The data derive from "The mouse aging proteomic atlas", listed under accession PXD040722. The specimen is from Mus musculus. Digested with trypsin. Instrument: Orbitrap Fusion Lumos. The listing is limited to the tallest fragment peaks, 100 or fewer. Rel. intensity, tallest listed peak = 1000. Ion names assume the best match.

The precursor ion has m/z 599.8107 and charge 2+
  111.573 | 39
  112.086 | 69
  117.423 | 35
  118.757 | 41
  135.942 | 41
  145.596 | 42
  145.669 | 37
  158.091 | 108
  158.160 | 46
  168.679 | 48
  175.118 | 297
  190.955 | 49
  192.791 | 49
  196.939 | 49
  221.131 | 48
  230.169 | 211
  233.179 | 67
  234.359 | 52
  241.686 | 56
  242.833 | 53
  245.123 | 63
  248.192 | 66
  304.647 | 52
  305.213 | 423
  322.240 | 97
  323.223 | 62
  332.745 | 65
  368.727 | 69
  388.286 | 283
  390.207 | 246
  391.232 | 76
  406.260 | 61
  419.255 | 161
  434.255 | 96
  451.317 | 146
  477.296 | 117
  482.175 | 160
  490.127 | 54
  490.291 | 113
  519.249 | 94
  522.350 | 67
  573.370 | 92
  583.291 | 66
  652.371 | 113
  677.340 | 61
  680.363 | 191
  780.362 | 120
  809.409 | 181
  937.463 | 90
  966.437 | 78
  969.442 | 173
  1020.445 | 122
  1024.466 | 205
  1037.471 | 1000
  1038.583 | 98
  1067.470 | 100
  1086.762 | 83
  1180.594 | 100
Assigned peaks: 112.086 = imm. R-NH3; 158.091 = y1-NH3; 175.118 = y1; 245.123 = y2-NH3; 305.213 = tag ion; 390.207 = y3; 419.255 = b1; 490.291 = b2; 519.249 = y4; 652.371 = a3; 680.363 = b3; 780.362 = y6; 809.409 = b4; 937.463 = b5
Candidates:
1. [+304.2071]-NAW[+3.9949]EQSR (90%)
Chemical formula: C44[13C]7H80N14[15N]2O17 | Bonds covered: 6 of 6 | Protein match: Nebulin-related-anchoring protein (Nrap, Q80XB4) | Protein's organism: Mus musculus | Neutral mass: 1197.607 Da | Stretches of unproven order: none